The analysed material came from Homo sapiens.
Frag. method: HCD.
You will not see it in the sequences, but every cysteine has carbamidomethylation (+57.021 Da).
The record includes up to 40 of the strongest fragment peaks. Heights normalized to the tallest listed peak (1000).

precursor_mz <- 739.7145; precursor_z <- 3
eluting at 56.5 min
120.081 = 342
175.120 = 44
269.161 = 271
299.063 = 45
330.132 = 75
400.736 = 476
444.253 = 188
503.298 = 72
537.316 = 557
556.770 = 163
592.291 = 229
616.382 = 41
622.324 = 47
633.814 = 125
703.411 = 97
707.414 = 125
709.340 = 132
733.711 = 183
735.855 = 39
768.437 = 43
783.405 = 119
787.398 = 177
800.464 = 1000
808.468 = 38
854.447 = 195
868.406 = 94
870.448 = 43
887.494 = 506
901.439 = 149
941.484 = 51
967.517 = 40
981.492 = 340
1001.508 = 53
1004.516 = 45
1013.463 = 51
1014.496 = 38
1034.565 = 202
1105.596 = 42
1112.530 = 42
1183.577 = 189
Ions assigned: 175.120 is y(1); 503.298 is y(4); 616.382 is y(5); 703.411 is y(6); 800.464 is y(7); 400.736 is y(7)++; 887.494 is y(8); 444.253 is y(8)++; 1034.565 is y(9); 1105.596 is y(10); 783.405 is y(14)++; 330.132 is b(3); 868.406 is b(8); 981.492 is b(9); 1112.530 is b(10); 556.770 is b(10)++; 1183.577 is b(11); 592.291 is b(11)++; 709.340 is b(13)++; 733.711 is precursor-H2O+++; 120.081 is F immonium
Call: (ac)-AESPPKTDLMAFSPSLQLSR
ID confidence: 99%
PTMs: acetylation on the N-terminus
Precursor error: +3.1 ppm
Explained intensity: 68%
Cleavages seen: 12 of 19
From protein: Protocadherin alpha-12 (PCDHA12, Q9UN75)
Location: 761-780
Protein's organism: Homo sapiens